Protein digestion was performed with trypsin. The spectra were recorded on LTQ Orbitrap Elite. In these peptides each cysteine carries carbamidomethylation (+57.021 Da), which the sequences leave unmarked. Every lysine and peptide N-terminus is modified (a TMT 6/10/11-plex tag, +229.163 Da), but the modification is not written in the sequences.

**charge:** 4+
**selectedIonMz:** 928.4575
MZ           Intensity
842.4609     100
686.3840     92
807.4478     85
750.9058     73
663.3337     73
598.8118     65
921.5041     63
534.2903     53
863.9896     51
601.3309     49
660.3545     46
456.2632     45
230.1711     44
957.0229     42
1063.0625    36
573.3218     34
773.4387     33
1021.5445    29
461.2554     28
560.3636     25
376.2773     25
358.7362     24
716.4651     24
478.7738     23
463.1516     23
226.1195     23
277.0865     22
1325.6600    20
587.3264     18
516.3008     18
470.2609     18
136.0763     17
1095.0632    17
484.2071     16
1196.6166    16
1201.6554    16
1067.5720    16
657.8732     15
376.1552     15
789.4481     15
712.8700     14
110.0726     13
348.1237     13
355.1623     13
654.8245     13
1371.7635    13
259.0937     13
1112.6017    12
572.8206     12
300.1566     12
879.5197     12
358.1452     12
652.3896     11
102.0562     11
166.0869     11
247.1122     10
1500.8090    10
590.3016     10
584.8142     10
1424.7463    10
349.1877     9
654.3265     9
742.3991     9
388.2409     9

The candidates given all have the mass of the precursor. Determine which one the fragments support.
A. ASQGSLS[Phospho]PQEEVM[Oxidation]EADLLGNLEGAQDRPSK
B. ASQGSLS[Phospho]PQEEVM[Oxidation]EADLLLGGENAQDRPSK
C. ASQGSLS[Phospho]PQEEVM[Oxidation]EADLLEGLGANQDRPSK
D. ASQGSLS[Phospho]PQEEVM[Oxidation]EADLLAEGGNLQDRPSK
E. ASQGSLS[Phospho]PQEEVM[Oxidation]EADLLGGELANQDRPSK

C fits best.

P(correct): 99%
Assignments: [(376.2773, "y1 +K"), (560.3636, "y3 +PS"), (716.4651, "y4 +R"), (358.7362, "y4^2"), (572.8206, "y8^2"), (1201.6554, "y9 +G"), (601.3309, "y9^2"), (657.8732, "y10^2 +L"), (1371.7635, "y11 +G"), (686.3840, "y11^2"), (1500.8090, "y12 +E"), (750.9058, "y12^2"), (807.4478, "y13^2 +L"), (863.9896, "y14^2 +L"), (921.5041, "y15^2 +D"), (957.0229, "y16^2 +A"), (1021.5445, "y17^2 +E"), (1095.0632, "y18^2 +M[Oxidation]"), (388.2409, "b2 +AS"), (516.3008, "b3 +Q"), (573.3218, "b4 +G"), (660.3545, "b5 +S"), (773.4387, "b6 +L"), (742.3991, "y12-17^2"), (1063.0625, "y18-64^2"), (842.4609, "b7-98"), (1067.5720, "b9-98"), (1196.6166, "b10-98"), (1325.6600, "b11-98"), (226.1195, "int. PQ"), (247.1122, "int. VM[Oxidation]"), (259.0937, "int. EE"), (277.0865, "int. M[Oxidation]E"), (300.1566, "int. ADL"), (348.1237, "int. M[Oxidation]EA"), (355.1623, "int. PQE"), (358.1452, "int. EVM[Oxidation]-18"), (376.1552, "int. EVM[Oxidation]"), (463.1516, "int. M[Oxidation]EAD"), (484.2071, "int. PQEE"), (102.0562, "immonium E"), (230.1711, "intact tag")]